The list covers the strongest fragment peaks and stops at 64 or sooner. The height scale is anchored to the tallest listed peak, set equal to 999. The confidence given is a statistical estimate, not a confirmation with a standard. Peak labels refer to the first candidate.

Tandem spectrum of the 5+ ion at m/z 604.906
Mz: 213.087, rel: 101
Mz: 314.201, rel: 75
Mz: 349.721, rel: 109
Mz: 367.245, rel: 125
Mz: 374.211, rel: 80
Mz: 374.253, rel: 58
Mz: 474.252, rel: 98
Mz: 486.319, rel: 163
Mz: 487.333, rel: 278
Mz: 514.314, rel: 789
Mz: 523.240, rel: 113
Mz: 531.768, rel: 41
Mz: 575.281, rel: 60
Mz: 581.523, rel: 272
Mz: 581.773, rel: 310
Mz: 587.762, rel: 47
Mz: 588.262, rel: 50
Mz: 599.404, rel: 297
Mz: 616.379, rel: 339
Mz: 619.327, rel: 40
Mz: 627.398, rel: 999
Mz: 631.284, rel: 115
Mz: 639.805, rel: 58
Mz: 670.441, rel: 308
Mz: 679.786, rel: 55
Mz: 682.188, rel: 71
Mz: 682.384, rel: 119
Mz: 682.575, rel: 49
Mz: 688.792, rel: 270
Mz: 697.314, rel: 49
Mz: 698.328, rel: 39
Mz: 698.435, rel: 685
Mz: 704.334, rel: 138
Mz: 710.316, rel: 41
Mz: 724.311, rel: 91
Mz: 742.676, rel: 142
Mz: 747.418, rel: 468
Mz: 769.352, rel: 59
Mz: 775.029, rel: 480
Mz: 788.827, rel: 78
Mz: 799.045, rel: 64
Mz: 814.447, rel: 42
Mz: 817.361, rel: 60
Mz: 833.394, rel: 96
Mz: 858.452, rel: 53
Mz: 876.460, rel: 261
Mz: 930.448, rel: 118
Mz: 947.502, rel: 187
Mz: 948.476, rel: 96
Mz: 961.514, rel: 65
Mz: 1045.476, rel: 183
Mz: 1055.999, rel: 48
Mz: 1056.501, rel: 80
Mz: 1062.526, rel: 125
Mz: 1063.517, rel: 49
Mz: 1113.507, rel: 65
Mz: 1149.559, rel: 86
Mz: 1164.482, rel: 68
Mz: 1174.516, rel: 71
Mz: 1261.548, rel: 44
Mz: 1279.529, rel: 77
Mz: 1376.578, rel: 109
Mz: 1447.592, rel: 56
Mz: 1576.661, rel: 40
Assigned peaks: 374.253 is y_3 +RAK, 487.333 is y_4 +L, 616.379 is y_5 +E, 747.418 is y_6 +M, 374.211 is y_6^2+, 876.460 is y_7 +E, 947.502 is y_8 +A, 474.252 is y_8^2+, 1062.526 is y_9 +D, 531.768 is y_9^2+, 1149.559 is y_10 +S, 575.281 is y_10^2+, 639.805 is y_11^2+ +E, 697.314 is y_12^2+ +D, 1055.999 is y_17^2+, 704.334 is y_17^3+, 1113.507 is y_18^2+ +D, 742.676 is y_18^3+, 775.029 is y_19^3+ +P, 367.245 is b_3 +RPL, 514.314 is b_4 +F, 627.398 is b_5 +L, 314.201 is b_5^2+, 698.435 is b_6 +A, 349.721 is b_6^2+, 814.447 is b_13^2+, 858.452 is y_7-18, 631.284 is y_11-17^2+, 486.319 is a_4, 599.404 is a_5, 670.441 is a_6, 213.087 is int(PD), 817.361 is int(PDFDRW), 1056.501 is y_17^2+ 13C
Likeliest peptide: RPLFLAPDFDRWLDESDAEMELRAK
Conf.: firm
Mods: none
Calculated monoisotopic mass: 3019.4862 Da
Cleavages seen: 16 of 24
Protein match: Very-long-chain (3R)-3-hydroxyacyl-CoA dehydratase 3 (HACD3, Q9P035)
Location: 99-123
Organism: Homo sapiens
Observed mass: 3019.494 Da

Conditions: Sample organism: Homo sapiens. Sample details: strain: U2OS; treatment: hydroxyurea; time: 24 h; extract: His10-SUMO-2 conjugate purification (denaturing). Protease: trypsin. Fragmentation was done with HCD.